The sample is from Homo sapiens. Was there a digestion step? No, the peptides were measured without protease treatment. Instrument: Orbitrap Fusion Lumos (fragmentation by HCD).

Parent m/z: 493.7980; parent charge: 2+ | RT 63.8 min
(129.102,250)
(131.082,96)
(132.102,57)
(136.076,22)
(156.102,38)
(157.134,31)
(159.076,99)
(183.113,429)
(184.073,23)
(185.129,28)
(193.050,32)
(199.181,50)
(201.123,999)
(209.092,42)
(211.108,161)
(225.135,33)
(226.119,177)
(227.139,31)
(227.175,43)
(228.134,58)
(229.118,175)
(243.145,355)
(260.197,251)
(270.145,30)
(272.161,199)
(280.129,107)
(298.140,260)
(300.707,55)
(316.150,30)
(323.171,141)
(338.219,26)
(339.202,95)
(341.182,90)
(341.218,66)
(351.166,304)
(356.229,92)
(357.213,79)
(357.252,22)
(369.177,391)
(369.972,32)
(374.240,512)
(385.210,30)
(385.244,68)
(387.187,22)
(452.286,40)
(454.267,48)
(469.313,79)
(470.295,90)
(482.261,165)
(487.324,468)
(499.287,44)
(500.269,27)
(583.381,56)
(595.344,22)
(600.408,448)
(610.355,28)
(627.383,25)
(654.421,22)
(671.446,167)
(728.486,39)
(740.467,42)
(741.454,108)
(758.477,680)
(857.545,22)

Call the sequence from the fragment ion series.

The precursor m/z of 493.7980 at charge 2+ translates to a neutral mass of 985.581 Da.

y-ion series, C-terminus onward, starting at 19.018 (water plus a proton):
y1 132.102: +113.084 = L/I
y2 260.197: +128.095 = K
y3 374.240: +114.043 = N
y4 487.324: +113.084 = L/I
y5 600.408: +113.084 = L/I
y6 671.446: +71.038 = A
y7 758.477: +87.031 = S
y8 857.545: +99.068 = V
Step from the final y ion to the whole peptide (MH+): 129.04 = E

b ladder, read from the N-terminal end, beginning with a proton (1.007):
b2 229.118: +228.111 = a gap that could be D + L/I, or E + V, or M + P
b3 316.150: +87.032 = S
b4 387.187: +71.037 = A
b5 500.269: +113.082 = L/I

Match = EVSALINKL, mass (calc.) = 985.581 Da. These steps cannot tell L from I.

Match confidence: firm, 99%
Assignments: a2 201.123 | y7 758.477 | y3 374.240 | y4 487.324 | y5 600.408 | b4-H2O 369.177 | internal NK 243.145 | b3-H2O 298.140 | y2 260.197 | internal SAL 272.161 | b2 229.118 | y6 671.446 | b5-H2O 482.261 | b2-H2O 211.108 | y7-NH3 741.454 | internal SA 159.076 | internal SA-CO 131.082 | y3-H2O 356.229 | y4-NH3 470.295 | y3-NH3 357.213 | y4-H2O 469.313 | internal SALI 385.244 | internal LIN 341.218 | internal IN 228.134 | y1 132.102 | y5-NH3 583.381 | y5²⁺ 300.707 | internal LI-CO 199.181 | internal LI 227.175 | y7-H2O 740.467 | internal AL-CO 157.134 | b3 316.150 | internal AL 185.129 | b5 500.269 | b4 387.187 | y6-NH3 654.421 | y8 857.545 | b6-H2O 595.344